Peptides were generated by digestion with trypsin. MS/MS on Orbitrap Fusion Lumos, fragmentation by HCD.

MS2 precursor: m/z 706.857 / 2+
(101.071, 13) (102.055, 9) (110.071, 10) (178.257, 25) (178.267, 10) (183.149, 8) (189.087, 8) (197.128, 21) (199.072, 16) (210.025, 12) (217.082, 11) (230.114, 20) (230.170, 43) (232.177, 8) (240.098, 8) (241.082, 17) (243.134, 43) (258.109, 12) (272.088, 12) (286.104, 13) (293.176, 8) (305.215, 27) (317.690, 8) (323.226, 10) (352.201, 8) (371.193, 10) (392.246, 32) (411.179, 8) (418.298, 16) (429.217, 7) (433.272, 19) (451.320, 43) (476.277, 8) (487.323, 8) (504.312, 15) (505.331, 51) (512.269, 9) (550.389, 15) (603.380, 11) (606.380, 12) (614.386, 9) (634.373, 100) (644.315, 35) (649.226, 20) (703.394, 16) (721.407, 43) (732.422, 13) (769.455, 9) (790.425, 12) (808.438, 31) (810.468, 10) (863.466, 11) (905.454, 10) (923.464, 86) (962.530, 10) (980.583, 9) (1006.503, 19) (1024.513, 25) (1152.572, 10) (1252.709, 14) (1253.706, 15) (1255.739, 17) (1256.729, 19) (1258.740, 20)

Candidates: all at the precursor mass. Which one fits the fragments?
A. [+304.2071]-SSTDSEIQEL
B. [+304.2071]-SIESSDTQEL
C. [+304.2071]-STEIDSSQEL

Candidate B.

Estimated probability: 99%
Assigned peaks:
mz,ion
392.246,b1
505.331,b2
634.373,b3
721.407,b4
808.438,b5
923.464,b6
1024.513,b7
1152.572,b8
243.134,y2-H2O
371.193,y3-H2O
487.323,b2-H2O
703.394,b4-H2O
790.425,b5-H2O
905.454,b6-H2O
1006.503,b7-H2O
606.380,a3
189.087,internal-ES-CO
199.072,internal-ES-H2O
217.082,internal-ES
230.114,internal-TQ
240.098,internal-QE-H2O
258.109,internal-QE
101.071,imm Q
102.055,imm E
305.215,tag ion
Probable second peptide in the scan: [+304.2071]-AQVMEVK[+304.2071]/2 at m/z 706.93, with y1 451.320, b2 504.312, y2 550.389, b3 603.380, y4 810.468, b5 863.466, b6 962.530